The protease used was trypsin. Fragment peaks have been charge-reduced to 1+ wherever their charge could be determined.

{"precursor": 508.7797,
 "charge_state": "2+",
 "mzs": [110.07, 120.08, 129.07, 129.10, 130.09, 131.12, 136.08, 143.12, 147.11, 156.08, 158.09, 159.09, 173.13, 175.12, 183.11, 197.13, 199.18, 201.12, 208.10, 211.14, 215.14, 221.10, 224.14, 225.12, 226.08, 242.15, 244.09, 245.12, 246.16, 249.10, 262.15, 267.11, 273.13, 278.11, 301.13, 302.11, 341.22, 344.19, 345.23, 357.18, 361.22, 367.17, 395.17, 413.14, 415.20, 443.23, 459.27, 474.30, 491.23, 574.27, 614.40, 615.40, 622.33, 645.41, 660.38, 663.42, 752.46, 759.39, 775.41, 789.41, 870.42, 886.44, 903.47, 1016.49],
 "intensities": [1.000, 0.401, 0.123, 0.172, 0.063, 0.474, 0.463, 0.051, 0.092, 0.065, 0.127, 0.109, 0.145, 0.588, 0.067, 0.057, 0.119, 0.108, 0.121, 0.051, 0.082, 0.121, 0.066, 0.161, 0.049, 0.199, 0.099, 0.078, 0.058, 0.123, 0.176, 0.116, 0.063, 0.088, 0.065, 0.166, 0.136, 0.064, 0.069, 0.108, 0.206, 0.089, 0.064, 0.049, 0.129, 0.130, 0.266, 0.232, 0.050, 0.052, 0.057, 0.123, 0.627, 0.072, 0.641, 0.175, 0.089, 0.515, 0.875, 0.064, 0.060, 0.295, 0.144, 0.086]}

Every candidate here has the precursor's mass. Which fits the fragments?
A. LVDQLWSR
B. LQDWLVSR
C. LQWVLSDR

Answer: B (LQDWLVSR). The matched b and y ions number 3 for A, 9 for B and 4 for C.

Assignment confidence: 99%
Peak identities: y(1) 175.12, y(2) 262.15, y(3) 361.22, y(4) 474.30, y(5) 660.38, y(6) 775.41, y(7) 903.47, b(2) 242.15, b(3) 357.18, y(1)-NH3 158.09, y(2)-NH3 245.12, y(3)-NH3 344.19, y(7)-NH3 886.44, y(7)-H2O^2 443.23, b(2)-H2O 224.14, b(2)-NH3 225.12, int DWL 415.20, imm W 159.09